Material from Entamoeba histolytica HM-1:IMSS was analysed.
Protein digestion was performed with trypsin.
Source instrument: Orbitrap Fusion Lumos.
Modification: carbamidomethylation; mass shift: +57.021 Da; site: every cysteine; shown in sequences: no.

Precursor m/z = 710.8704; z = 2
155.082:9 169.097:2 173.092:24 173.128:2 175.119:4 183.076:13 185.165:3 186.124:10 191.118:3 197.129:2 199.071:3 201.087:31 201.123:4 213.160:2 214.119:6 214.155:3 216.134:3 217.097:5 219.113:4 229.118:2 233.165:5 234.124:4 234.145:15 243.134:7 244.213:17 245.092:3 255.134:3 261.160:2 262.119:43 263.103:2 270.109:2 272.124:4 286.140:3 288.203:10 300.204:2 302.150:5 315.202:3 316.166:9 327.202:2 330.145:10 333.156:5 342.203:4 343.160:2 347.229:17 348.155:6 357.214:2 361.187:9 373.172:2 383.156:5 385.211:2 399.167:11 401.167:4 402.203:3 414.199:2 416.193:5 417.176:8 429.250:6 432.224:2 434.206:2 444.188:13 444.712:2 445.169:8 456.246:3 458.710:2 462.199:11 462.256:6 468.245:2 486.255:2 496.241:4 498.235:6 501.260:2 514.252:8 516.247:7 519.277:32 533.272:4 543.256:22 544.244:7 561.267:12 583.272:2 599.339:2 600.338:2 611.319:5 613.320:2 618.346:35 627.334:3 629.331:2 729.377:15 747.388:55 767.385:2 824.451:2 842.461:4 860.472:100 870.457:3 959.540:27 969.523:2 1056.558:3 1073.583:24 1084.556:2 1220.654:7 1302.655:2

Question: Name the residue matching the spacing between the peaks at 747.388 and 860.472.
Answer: Difference 113.084, in line with leucine or isoleucine (L/I) (residue mass 113.084).

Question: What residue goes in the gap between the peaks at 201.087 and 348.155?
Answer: The residue matching the gap of 147.068 is phenylalanine (F), residue mass 147.068.

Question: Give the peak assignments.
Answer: 234.145: y2 +SK | 347.229: y3 +L | 462.256: y4 +D | 519.277: y5 +G | 618.346: y6 +V | 747.388: y7 +E | 860.472: y8 +I | 959.540: y9 +V | 1073.583: y10 +N | 1220.654: y11 +F | 201.087: b2 +EA | 348.155: b3 +F | 462.199: b4 +N | 561.267: b5 +V | 216.134: y2-H2O | 600.338: y6-H2O | 729.377: y7-H2O | 842.461: y8-H2O | 1056.558: y10-NH3 | 183.076: b2-H2O | 330.145: b3-H2O | 444.188: b4-H2O | 445.169: b4-NH3 | 543.256: b5-H2O | 544.244: b5-NH3 | 173.092: a2 | 434.206: a4 | 533.272: a5 | 173.128: LS-CO internal | 185.165: VI-CO internal | 186.124: NV-CO internal | 191.118: AF-CO internal | 201.123: LS internal | 213.160: VI internal | 214.119: NV internal | 219.113: AF internal | 229.118: EV internal | 234.124: FN-CO internal | 243.134: IE internal | 262.119: FN internal | 272.124: VGD internal | 286.140: EVG internal | 327.202: NVI internal | 333.156: AFN internal | 342.203: VIE internal | 361.187: FNV internal | 373.172: GDLS internal | 385.211: VGDL internal | 401.167: EVGD internal | 432.224: AFNV internal | 456.246: NVIE internal

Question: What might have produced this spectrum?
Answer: EAFNVIEVGDLSK
ID confidence: very strong
Also possible: none close

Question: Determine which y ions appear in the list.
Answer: y2, y3, y4, y5, y6, y7, y8, y9, y10 and y11.

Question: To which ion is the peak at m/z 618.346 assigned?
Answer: The signal at m/z 618.346 is annotated y6: the last 6 residues (VGDLSK), charge 1+.